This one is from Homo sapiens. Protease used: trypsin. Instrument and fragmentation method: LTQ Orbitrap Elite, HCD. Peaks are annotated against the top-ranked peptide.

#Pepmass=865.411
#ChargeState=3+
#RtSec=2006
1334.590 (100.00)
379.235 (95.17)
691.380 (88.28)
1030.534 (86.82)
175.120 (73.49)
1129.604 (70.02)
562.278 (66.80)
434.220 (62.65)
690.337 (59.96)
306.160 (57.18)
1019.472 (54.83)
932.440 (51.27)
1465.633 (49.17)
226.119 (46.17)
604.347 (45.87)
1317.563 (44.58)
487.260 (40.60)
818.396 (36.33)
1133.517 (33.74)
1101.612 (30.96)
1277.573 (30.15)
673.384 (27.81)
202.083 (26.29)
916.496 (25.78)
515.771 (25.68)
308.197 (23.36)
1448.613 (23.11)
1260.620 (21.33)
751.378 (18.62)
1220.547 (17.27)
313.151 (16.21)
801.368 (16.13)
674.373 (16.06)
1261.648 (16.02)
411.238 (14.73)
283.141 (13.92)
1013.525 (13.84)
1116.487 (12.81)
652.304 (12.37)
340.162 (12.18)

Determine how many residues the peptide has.
Number of residues: 25.

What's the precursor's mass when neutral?
Result 2593.211 Da; calc: (m/z − 1.00728) × 3.

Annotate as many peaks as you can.
mz,ion
175.120,y1
306.160,y2
434.220,y3
562.278,y4
690.337,y5
818.396,y6
932.440,y7
1019.472,y8
1133.517,y9
1220.547,y10
1277.573,y11
1334.590,y12
1465.633,y13
308.197,b3
379.235,b4
604.347,b6
691.380,b7
916.496,b9
1030.534,b11
1129.604,b12
801.368,y6-17
1116.487,y9-17
1317.563,y12-17
1448.613,y13-17
1101.612,a12
202.083,internal SN
226.119,internal PQ
283.141,internal PQG
313.151,internal PQS
340.162,internal PQGG

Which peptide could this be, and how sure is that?
#1 PPLAPQSPQGGVMGGSNSNQQQQMR | 99%

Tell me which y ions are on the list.
y1, y2, y3, y4, y5, y6, y7, y8, y9, y10, y11, y12 and y13.

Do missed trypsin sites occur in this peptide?
The peptide contains none.

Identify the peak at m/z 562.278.
The peak at m/z 562.278 comes from y4, that is, the last 4 residues (QQMR), charge 1+.